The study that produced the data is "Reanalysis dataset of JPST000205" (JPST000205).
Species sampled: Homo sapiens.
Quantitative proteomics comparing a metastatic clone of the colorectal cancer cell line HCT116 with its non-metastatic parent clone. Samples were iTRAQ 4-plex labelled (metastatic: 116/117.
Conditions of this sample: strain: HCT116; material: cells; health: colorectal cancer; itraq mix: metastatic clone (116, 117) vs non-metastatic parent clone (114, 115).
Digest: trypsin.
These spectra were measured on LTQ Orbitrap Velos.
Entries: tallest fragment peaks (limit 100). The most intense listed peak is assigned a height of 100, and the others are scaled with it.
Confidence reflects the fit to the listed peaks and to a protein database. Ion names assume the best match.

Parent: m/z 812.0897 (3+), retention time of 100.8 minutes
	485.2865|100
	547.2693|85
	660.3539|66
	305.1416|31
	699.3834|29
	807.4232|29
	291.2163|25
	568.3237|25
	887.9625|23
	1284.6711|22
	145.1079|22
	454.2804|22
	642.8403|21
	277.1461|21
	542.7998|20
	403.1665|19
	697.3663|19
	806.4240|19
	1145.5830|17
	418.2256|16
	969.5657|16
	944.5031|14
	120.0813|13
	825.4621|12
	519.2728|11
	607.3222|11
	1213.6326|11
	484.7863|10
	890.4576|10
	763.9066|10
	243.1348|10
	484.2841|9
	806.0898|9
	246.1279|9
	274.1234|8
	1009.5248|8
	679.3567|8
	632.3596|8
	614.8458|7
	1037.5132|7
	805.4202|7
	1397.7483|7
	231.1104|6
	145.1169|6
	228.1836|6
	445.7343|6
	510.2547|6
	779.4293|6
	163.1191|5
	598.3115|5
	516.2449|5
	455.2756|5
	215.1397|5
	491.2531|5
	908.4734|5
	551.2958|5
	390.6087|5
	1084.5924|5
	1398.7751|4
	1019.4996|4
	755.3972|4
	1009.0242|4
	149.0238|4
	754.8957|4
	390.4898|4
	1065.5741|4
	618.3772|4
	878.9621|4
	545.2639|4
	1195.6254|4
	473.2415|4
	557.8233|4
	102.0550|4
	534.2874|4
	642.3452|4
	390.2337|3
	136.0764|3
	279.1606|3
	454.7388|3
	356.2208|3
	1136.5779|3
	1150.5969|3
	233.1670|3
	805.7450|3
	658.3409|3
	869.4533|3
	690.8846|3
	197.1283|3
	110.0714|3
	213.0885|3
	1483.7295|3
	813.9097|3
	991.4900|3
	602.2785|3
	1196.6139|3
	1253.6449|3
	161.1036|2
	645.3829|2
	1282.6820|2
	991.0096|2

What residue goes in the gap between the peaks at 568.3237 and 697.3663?
The match is glutamate (E): gap 129.0426, residue mass 129.0426.

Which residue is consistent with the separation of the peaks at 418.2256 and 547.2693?
The spacing comes out at 129.0437. That corresponds to glutamate (E), residue mass 129.0426.

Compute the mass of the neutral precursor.
Take the m/z, subtract 1.00728, multiply what remains by 3, and you get 2433.247 Da.

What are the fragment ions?
291.22 is y1, 454.28 is y2, 568.32 is y3, 697.37 is y4, 969.57 is y5, 485.29 is y5++, 1084.59 is y6, 542.80 is y6++, 1213.63 is y7, 607.32 is y7++, 1284.67 is y8, 642.84 is y8++, 1397.75 is y9, 699.38 is y9++, 763.91 is y10++, 887.96 is y12++, 944.50 is y13++, 1009.02 is y14++, 1065.57 is y15++, 305.14 is b1, 418.23 is b2, 547.27 is b3, 660.35 is b4, 807.42 is b5, 908.47 is b6, 1037.51 is b7, 1150.60 is b8, 869.45 is b12++, 551.30 is y3-NH3, 679.36 is y4-H2O, 534.29 is y6-NH3++, 1195.63 is y7-H2O, 1196.61 is y7-NH3, 598.31 is y7-H2O++, 754.90 is y10-H2O++, 755.40 is y10-NH3++, 805.42 is y11-H2O++, 878.96 is y12-H2O++, 642.35 is b4-H2O, 890.46 is b6-H2O, 1019.50 is b7-H2O, 277.15 is a1, 390.23 is a2, 519.27 is a3, 632.36 is a4, 779.43 is a5, 1009.52 is a7, 806.09 is precursor-H2O+++, 806.42 is precursor-NH3+++, 215.14 is internal LE-CO, 243.13 is internal LE, 356.22 is internal LEL, 491.25 is internal ELFT, 102.06 is Imm-E, 120.08 is Imm-F, 136.08 is Imm-Y

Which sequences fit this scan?
1. [+144.1021]-C[+57.0215]LELFTELAEDK[+144.1021]ENYK[+144.1021] (confident)

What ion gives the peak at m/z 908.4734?
m/z 908.4734 is b6: the first 6 residues (CLELFT), charge 1+.